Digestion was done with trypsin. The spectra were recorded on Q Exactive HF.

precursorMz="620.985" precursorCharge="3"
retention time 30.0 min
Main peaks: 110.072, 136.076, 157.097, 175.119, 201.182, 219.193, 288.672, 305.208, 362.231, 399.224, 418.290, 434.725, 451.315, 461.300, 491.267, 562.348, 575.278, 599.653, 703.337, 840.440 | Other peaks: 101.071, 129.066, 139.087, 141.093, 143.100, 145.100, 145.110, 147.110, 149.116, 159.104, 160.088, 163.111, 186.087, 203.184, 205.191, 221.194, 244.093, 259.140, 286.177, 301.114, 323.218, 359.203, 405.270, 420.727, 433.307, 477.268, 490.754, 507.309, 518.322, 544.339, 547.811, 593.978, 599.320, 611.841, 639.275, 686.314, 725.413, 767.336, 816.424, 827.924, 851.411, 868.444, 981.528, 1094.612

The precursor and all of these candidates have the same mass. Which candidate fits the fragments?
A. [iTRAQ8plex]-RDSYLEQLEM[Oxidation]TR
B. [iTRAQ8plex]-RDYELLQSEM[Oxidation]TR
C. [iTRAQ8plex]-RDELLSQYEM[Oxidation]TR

Chosen: B ([iTRAQ8plex]-RDYELLQSEM[Oxidation]TR). Matching the b and y ions to the spectrum gives 2 for A, 11 for B and 2 for C.

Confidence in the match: confident, 99%
Peak annotations: {"175.119": "y1+", "639.275": "y5+", "767.336": "y6+", "288.672": "b2++", "868.444": "b4+", "434.725": "b4++", "981.528": "b5+", "491.267": "b5++", "1094.612": "b6+", "547.811": "b6++", "611.841": "b7++", "259.140": "y2-NH3+", "359.203": "y3-CH4SO+", "575.278": "y5-CH4SO+", "703.337": "y6-CH4SO+", "816.424": "y7-CH4SO+", "851.411": "b4-NH3+", "599.653": "precursor-CH4SO+++", "101.071": "Q immonium", "136.076": "Y immonium"}